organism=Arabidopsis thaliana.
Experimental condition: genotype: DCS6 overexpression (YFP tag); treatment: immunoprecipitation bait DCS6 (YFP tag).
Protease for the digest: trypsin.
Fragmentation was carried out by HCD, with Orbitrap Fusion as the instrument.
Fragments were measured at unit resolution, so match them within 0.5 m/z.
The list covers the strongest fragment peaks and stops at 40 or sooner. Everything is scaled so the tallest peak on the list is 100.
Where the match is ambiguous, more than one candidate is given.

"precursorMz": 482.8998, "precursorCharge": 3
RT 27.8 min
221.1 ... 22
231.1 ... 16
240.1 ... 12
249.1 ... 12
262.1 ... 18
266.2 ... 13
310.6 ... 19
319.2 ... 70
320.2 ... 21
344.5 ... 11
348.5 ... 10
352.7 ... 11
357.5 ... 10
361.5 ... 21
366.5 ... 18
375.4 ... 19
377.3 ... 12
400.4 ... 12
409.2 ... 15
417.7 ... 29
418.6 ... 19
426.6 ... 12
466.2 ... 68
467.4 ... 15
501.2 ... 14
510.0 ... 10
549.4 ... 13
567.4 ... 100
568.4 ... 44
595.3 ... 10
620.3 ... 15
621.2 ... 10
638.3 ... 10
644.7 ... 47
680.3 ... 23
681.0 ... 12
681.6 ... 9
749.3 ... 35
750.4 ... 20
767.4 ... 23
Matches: {"EKHQDEITFGDK": "confident, 99%"}
Chemical formula: C62H95N17O23
Monoisotopic mass: 1445.6787 Da
Mass error: -0.8 ppm
Bonds covered: 7 of 11
Order not shown by the fragments: E1-K2, H3-D5, D11-K12
Ions assigned:
221.1 ... 22 (?)
231.1 ... 16 (?)
240.1 ... 12 (b2-H2O)
249.1 ... 12 (?)
262.1 ... 18 (y2)
266.2 ... 13 (?)
310.6 ... 19 (?)
319.2 ... 70 (y3)
320.2 ... 21 (?)
344.5 ... 11 (?)
348.5 ... 10 (?)
352.7 ... 11 (?)
357.5 ... 10 (?)
361.5 ... 21 (?)
366.5 ... 18 (?)
375.4 ... 19 (?)
377.3 ... 12 (?)
400.4 ... 12 (?)
409.2 ... 15 (?)
417.7 ... 29 (?)
418.6 ... 19 (?)
426.6 ... 12 (?)
466.2 ... 68 (y4)
467.4 ... 15 (y4 isotope)
501.2 ... 14 (?)
510.0 ... 10 (?)
549.4 ... 13 (?)
567.4 ... 100 (y5)
568.4 ... 44 (y5 isotope)
595.3 ... 10 (y10++)
620.3 ... 15 (b5-H2O)
621.2 ... 10 (?)
638.3 ... 10 (b5)
644.7 ... 47 (?)
680.3 ... 23 (y6)
681.0 ... 12 (?)
681.6 ... 9 (?)
749.3 ... 35 (b6-H2O)
750.4 ... 20 (b6-H2O isotope)
767.4 ... 23 (b6)